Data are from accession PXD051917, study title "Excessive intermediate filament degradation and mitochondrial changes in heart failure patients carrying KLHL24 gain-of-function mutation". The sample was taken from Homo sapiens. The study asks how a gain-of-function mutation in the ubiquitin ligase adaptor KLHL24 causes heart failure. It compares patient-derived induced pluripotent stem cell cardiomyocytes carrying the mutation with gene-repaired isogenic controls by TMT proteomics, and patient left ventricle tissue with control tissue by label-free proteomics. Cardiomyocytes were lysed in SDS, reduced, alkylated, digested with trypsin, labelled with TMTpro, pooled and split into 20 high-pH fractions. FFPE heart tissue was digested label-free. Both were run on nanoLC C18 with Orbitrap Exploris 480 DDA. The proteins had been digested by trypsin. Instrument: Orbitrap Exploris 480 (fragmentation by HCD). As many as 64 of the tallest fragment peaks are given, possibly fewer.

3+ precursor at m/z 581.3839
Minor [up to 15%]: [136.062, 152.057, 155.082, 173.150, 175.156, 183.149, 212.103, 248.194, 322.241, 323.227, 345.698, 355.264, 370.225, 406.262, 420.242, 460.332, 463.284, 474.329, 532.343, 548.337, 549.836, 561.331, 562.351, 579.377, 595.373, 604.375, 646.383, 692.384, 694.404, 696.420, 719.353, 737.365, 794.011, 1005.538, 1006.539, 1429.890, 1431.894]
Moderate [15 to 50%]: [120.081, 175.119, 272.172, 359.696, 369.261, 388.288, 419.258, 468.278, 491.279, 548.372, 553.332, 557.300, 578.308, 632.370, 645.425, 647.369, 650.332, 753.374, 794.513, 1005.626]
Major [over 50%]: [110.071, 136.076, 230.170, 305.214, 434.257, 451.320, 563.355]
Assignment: (+304.21)-K(+304.21)PLVTGSK(+304.21)
Conf.: highly likely, 90%
Modifications: a TMTpro tag on the N-terminus, a TMTpro tag on K1 and a TMTpro tag on K8
Chemical formula: C61[13C]21H143N13[15N]6O20
Precursor mass error: +0.9 ppm
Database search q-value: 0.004
From protein: Conserved oligomeric Golgi complex subunit 2 (COG2, Q14746)
Precursor neutral mass: 1741.130 Da
Residues whose order the peaks leave open: P2-L3, G6-S7
Labelled peaks: whole tag at 305.21, b1++ at 369.26, y1 at 451.32, b3++ at 474.33, y3 at 595.37, y4 at 696.42, y7 at 1005.63